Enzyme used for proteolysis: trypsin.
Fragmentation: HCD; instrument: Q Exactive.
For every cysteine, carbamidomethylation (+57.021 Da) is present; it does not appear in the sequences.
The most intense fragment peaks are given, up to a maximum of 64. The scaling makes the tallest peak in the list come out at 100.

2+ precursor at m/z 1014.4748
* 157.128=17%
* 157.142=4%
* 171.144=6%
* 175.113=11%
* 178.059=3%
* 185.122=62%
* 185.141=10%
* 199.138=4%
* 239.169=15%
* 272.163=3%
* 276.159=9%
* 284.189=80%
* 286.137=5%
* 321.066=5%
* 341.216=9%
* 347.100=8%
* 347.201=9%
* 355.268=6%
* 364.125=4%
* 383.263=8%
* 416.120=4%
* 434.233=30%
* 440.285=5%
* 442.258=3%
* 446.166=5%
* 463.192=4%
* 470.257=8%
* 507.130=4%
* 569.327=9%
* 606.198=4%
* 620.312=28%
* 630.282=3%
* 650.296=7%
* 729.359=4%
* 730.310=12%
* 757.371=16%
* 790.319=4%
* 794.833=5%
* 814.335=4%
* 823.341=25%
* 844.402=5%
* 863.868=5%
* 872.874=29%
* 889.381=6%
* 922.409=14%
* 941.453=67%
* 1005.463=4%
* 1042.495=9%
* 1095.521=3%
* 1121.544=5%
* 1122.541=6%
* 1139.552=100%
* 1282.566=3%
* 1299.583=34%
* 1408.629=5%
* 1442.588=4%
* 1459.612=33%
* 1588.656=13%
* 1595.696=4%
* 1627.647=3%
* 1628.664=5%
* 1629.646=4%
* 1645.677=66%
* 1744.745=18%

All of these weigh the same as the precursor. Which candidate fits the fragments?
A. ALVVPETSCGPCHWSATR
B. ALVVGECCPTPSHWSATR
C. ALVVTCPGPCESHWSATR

(B)
Compare the matched b and y ions: 11 for A, 25 for B and 12 for C.

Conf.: almost certain, 99%
What each peak is: 286.137 is int VGE, 321.066 is int CC, 347.100 is int GEC, 347.201 is y3, 355.268 is a4, 383.263 is b4, 434.233 is y4, 440.285 is b5, 446.166 is int VGEC, 507.130 is int GECC, 569.327 is b6, 620.312 is y5, 650.296 is y11 2+, 729.359 is b7, 730.310 is y12 2+, 757.371 is y6, 794.833 is y13 2+, 814.335 is y14-H2O 2+, 823.341 is y14 2+, 844.402 is y7, 863.868 is y15-H2O 2+, 872.874 is y15 2+, 889.381 is b8, 922.409 is y16 2+, 941.453 is y8, 1005.463 is p-H2O 2+, 1042.495 is y9, 1121.544 is y10-H2O, 1122.541 is y10-H2O isotope, 1139.552 is y10, 1282.566 is y11-NH3, 1299.583 is y11, 1408.629 is b13, 1442.588 is y12-NH3, 1459.612 is y12, 1588.656 is y13, 1645.677 is y14, 1744.745 is y15